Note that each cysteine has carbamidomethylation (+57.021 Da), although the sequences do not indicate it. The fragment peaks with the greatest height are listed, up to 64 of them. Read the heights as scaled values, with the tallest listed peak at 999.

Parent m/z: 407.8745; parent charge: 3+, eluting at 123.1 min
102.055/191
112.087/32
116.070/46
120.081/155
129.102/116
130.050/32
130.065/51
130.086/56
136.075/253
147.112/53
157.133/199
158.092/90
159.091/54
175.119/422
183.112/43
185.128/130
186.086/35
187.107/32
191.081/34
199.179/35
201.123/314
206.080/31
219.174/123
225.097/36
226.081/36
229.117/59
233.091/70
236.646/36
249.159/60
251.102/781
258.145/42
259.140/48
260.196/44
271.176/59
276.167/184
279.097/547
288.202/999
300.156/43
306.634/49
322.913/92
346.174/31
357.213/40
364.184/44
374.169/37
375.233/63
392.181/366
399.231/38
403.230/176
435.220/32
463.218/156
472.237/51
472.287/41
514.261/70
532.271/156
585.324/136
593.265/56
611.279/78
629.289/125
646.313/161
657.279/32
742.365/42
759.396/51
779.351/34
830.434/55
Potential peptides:
1. DYIALNEDLR [leaning]
2. DYLALNEDLR [doubtful]
Neutral mass: 1220.602 Da
Labelled peaks (first sequence):
102.055	immonium E
112.087	immonium R-NH3
136.075	immonium Y
157.133	internal IA-CO
158.092	y1-NH3+
175.119	y1+
185.128	internal IA
201.123	internal DL-CO
229.117	internal DL
251.102	a2+
271.176	y2-NH3+
279.097	b2+
288.202	y2+
364.184	a3+
374.169	b3-H2O+
392.181	b3+
403.230	y3+
435.220	a4+
463.218	b4+
514.261	y4-H2O+
532.271	y4+
629.289	y5-NH3+
646.313	y5+
742.365	y6-NH3+
759.396	y6+
830.434	y7+

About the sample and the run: Organism of origin: Homo sapiens. Recorded for this sample: material: colorectal tissue, microdissected cells (FFPE); clinical group: adenoma. The proteins underwent trypsin digestion. Fragmentation was carried out by HCD.